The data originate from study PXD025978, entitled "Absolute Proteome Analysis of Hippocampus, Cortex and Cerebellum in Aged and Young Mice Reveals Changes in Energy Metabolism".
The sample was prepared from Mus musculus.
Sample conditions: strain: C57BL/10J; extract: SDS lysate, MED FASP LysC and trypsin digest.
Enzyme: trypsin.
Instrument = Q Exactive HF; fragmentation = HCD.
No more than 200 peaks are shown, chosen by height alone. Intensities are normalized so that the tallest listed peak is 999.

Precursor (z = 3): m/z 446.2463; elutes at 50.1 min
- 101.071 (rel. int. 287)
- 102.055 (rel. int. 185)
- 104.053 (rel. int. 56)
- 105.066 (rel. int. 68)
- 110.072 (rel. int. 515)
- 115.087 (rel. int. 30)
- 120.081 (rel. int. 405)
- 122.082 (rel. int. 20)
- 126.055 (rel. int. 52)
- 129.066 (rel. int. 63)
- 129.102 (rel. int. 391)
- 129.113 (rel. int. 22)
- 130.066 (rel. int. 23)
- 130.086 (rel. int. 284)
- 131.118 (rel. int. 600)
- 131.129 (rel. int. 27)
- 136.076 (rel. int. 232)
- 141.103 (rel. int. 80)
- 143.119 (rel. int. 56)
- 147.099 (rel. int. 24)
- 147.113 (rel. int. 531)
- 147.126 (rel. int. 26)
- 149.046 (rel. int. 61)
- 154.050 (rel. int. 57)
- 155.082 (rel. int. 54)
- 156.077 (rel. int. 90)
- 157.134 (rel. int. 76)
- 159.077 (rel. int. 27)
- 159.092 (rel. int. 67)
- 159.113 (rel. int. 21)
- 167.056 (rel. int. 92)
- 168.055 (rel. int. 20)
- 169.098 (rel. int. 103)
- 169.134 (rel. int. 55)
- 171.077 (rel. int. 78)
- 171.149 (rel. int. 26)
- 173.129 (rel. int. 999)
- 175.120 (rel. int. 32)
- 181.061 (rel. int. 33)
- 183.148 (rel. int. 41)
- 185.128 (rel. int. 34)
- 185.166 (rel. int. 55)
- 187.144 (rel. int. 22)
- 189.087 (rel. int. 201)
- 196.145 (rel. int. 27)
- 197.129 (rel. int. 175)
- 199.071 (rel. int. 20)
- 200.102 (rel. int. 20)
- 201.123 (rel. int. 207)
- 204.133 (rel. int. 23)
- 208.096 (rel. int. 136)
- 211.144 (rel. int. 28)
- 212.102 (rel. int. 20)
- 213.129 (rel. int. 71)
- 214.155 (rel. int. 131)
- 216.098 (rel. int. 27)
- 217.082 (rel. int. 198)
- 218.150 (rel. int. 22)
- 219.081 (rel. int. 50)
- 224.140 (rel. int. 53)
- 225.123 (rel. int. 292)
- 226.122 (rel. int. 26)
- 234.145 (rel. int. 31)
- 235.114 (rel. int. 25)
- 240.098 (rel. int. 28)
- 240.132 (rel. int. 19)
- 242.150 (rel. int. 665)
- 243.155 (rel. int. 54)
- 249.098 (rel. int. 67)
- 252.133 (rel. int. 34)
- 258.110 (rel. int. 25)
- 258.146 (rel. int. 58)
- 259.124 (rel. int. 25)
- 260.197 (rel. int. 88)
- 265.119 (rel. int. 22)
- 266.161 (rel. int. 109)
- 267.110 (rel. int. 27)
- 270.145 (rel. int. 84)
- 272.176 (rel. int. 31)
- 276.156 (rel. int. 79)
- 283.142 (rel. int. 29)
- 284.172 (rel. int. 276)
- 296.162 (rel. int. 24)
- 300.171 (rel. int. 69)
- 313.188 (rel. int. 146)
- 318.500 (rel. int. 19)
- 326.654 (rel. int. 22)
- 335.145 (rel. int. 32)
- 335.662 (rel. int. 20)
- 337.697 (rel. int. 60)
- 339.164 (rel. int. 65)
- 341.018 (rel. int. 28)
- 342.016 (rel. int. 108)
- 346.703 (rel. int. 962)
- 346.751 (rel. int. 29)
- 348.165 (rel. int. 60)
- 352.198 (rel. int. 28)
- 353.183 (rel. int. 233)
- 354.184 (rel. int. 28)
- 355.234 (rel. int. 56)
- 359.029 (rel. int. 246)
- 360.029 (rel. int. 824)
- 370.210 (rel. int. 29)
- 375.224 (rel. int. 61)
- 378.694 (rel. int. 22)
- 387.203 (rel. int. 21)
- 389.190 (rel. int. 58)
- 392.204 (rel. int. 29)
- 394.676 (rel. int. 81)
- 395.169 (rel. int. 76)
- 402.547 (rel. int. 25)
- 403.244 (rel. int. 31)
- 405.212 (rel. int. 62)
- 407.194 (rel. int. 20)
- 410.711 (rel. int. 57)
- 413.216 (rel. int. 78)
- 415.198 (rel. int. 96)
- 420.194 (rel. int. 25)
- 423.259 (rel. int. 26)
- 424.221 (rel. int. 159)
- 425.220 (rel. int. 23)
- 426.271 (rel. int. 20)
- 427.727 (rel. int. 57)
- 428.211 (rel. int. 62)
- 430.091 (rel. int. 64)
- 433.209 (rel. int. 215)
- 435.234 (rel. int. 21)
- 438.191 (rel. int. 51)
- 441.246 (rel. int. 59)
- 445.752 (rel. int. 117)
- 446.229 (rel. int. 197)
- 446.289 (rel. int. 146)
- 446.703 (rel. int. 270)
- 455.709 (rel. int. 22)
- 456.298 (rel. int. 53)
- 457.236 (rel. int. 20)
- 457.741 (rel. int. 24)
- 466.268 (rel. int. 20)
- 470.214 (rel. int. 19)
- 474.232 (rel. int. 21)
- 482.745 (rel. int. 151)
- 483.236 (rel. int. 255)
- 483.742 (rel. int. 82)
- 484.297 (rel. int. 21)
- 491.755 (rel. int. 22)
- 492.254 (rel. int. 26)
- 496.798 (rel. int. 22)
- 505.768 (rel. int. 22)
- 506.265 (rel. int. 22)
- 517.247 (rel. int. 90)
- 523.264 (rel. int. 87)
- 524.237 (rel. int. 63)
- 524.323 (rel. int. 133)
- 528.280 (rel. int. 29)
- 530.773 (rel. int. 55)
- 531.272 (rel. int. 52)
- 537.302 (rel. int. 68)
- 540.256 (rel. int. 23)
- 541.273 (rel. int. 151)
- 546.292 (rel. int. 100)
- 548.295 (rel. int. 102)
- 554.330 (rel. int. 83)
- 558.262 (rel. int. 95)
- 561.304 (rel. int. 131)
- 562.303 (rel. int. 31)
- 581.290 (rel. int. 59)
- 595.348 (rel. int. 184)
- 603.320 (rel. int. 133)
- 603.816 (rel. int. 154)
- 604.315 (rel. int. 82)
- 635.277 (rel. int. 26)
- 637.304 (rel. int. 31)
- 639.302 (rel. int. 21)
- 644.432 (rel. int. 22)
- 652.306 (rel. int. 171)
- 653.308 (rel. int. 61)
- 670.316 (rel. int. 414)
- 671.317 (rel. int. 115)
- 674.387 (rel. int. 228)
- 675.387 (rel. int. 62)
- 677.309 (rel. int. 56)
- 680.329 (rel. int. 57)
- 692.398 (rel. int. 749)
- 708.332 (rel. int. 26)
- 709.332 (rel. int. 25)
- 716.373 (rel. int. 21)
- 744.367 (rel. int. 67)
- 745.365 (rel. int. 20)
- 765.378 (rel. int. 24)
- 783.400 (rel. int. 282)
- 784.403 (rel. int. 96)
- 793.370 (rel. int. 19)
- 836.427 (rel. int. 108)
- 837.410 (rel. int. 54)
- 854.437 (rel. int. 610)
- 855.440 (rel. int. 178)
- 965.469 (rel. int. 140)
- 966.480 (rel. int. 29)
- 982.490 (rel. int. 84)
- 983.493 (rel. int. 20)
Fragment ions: 101.071 is immonium Q, 102.055 is immonium E, 110.072 is immonium H, 129.102 is y1-H2O, 130.086 is y1-NH3, 147.113 is y1, 214.155 is a2, 224.140 is b2-H2O, 225.123 is b2-NH3, 242.150 is b2, 243.155 is b2 13C, 266.161 is y2-H2O, 284.172 is y2, 313.188 is int. LQA, 326.654 is y5-H2O^2, 335.662 is y5^2, 355.234 is b3, 370.210 is int. QLQ, 392.204 is y6^2, 395.169 is int. QEH, 413.216 is y3, 426.271 is int. LQAL, 427.727 is y7^2, 441.246 is int. QLQA, 466.268 is b4-NH3, 482.745 is y8-H2O^2, 483.236 is y8-NH3^2, 483.742 is y8-NH3^2 13C, 491.755 is y8^2, 492.254 is y8^2 13C, 523.264 is y4-H2O, 537.302 is b5-NH3, 541.273 is y4, 548.295 is y9^2, 554.330 is b5, 603.320 is y10-H2O^2, 603.816 is y10-NH3^2, 604.315 is y10-NH3^2 13C, 652.306 is y5-H2O, 653.308 is y5-H2O 13C, 670.316 is y5, 671.317 is y5 13C, 783.400 is y6, 784.403 is y6 13C, 836.427 is y7-H2O, 837.410 is y7-NH3, 854.437 is y7, 855.440 is y7 13C, 965.469 is y8-NH3, 966.480 is y8-NH3 13C, 982.490 is y8, 983.493 is y8 13C
Interpretation: LQLQALEQEHK
ID confidence: 0.99
Formula: C58H97N17O19
Calculated mass: 1335.7147 Da
Error: +1.8 ppm
Share of listed intensity explained: 38%
Backbone bonds with an ion: 9 of 10
Neutral mass: 1335.717 Da